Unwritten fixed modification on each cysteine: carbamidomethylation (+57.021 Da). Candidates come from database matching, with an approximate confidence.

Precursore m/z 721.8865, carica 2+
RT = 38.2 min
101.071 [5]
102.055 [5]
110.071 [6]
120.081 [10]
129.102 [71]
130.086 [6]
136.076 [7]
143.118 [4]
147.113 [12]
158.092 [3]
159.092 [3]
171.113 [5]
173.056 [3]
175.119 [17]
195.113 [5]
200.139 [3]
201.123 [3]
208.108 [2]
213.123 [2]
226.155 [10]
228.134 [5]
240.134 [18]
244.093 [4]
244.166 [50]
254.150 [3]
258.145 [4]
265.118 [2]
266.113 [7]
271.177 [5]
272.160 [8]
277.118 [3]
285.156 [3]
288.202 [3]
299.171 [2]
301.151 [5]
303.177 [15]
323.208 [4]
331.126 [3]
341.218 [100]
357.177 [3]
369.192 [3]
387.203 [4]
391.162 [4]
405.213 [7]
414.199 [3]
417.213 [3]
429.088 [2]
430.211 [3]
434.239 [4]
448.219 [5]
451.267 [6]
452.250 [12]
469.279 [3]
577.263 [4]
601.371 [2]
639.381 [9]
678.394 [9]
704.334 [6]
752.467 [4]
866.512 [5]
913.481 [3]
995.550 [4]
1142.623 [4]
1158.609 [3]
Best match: [Carbamyl]-EKFENLGIQPPK - near certain
Molecular formula: C65H103N17O20; Intensity explained: 73%; Cleavages seen: 10 of 11; Protein match: 26S proteasome regulatory subunit 6A (PSMC3, P17980); Protein positions: 210-221; Precursor neutral mass: 1441.758 Da
Fragment matches:
101.071 → Q immonium
102.055 → E immonium
120.081 → F immonium
129.102 → y1-18
130.086 → y1-17
143.118 → internal-LG-28
147.113 → y1
171.113 → internal-LG
173.056 → b1
195.113 → internal-PP
200.139 → internal-NL-28
226.155 → y2-18
228.134 → internal-NL
244.093 → internal-EN
244.166 → y2
277.118 → internal-FE
285.156 → internal-NLG
299.171 → internal-GIQ
301.151 → b2
323.208 → y3-18
341.218 → y3
357.177 → internal-ENL
387.203 → internal-KFE-18
391.162 → internal-FEN
405.213 → internal-KFE
414.199 → internal-ENLG
430.211 → b3-18
448.219 → b3
451.267 → y4-18
452.250 → y4-17
469.279 → y4
577.263 → b4
639.381 → y6
752.467 → y7
866.512 → y8
995.550 → y9
1142.623 → y10

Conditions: Organism: Homo sapiens. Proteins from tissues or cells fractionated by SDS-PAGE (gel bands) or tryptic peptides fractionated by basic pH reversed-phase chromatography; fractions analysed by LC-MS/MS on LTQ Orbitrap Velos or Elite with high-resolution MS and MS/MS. Recorded for this sample: clinical group: histologically normal; time: adult; material: CD4+ T cells; extract: basic reversed-phase peptide fractionation; method: basic reversed-phase fractionation, LTQ Orbitrap Velos; fraction: 05. For digestion, trypsin was used. Fragmentation was done with HCD.